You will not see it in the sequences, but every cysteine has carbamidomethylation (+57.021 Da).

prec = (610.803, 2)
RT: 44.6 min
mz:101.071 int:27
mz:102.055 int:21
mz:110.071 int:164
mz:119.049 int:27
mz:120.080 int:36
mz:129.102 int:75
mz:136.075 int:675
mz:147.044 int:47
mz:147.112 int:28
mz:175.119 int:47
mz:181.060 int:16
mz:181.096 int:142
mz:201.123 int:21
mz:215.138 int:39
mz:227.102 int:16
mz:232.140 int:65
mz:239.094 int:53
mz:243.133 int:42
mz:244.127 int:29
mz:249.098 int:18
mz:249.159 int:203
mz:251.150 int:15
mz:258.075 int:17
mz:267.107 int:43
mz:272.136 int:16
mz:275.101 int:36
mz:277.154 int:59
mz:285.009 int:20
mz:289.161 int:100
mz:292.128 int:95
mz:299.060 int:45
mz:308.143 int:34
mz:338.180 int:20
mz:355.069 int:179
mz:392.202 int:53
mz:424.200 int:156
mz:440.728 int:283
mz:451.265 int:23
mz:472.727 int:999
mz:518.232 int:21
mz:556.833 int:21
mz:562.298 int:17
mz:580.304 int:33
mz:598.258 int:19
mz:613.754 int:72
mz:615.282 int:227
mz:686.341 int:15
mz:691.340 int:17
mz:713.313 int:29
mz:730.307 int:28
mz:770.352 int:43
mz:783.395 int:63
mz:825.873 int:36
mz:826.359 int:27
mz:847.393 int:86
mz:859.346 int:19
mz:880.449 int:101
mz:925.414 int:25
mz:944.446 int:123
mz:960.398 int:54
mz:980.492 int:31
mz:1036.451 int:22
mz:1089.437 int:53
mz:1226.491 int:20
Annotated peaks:
* 175.119 = y1
* 232.140 = y2
* 847.393 = y7
* 424.200 = y7²⁺
* 944.446 = y8
* 472.727 = y8²⁺
* 277.154 = b2
* 686.341 = y6-CH4SO
* 783.395 = y7-CH4SO
* 392.202 = y7-CH4SO²⁺
* 880.449 = y8-CH4SO
* 440.728 = y8-CH4SO²⁺
* 249.159 = a2
* 215.138 = int(IE-CO)
* 227.102 = int(PE)
* 243.133 = int(IE)
* 713.313 = int(PPEM(ox)IE)
* 102.055 = imm(E)
* 136.075 = imm(Y)
Suggested sequence: YLPPEM(ox)IEGR
Conf.: 45%
Measured neutral mass: 1219.591 Da

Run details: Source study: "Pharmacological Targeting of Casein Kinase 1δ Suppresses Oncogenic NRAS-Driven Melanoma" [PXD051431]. This sample is of Homo sapiens origin. The sample: material: cells; treatment: bait: FLAG-S-USP46; extract: tandem affinity purification (anti-FLAG then S-protein). enzyme=trypsin. Measured on Q Exactive (HCD).